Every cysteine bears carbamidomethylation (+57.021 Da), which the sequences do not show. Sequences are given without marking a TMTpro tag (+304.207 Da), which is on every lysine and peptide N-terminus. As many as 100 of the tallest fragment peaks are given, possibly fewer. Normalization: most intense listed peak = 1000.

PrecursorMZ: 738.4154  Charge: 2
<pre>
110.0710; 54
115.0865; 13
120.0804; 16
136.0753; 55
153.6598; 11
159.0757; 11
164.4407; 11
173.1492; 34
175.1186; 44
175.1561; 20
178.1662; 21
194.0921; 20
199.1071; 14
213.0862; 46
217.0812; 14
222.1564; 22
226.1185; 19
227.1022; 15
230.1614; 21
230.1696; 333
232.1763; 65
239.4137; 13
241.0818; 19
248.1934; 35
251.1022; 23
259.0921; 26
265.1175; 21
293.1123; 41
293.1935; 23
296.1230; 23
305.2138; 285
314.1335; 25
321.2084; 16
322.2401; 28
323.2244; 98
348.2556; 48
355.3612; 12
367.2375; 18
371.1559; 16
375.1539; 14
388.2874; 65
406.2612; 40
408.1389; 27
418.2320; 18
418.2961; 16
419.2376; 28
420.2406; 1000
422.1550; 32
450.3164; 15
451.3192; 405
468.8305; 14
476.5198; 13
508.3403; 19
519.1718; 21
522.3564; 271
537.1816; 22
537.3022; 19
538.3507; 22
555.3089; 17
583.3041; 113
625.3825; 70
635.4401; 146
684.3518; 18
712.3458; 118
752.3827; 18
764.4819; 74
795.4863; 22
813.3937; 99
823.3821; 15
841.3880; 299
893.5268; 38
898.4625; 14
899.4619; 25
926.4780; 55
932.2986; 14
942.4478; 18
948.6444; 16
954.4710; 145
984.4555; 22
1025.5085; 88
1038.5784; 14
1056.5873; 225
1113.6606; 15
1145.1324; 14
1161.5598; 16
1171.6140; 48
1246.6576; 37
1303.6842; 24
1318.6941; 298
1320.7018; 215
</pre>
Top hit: N(deam)YEEIAK
Chance of being right: 0.99
Calculated mass: 1474.8165 Da; Cleavages seen: 6 of 6; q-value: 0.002; Protein match: Transmembrane emp24 domain-containing protein 10 (Tmed10, Q9D1D4); Species: Mus musculus; Neutral mass: 1474.816 Da; Residues whose order the peaks leave open: none
Assignments: 420.2406 = b1; 451.3192 = y1; 841.3880 = b4; 305.2138 = intact tag; 522.3564 = y2; 1056.5873 = y6; 635.4401 = y3; 954.4710 = b5; 712.3458 = b3; 583.3041 = b2; 813.3937 = a4; 1025.5085 = b6; 764.4819 = y4; 926.4780 = a5; 136.0753 = imm(Y); 293.1123 = internal YE; 893.5268 = y5; 422.1550 = internal YEE; 259.0921 = internal EE; 265.1175 = internal YE-28; 241.0818 = internal EE-18; 684.3518 = a3; 555.3089 = a2; 823.3821 = b4-18; 1038.5784 = y6-18

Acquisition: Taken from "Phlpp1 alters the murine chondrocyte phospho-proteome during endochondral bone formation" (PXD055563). Source species: Mus musculus. Recorded for this sample: material: chondrocytes; extract: total protein (unenriched); fraction: 05. enzyme=trypsin. The instrument in this experiment was Orbitrap Fusion Lumos.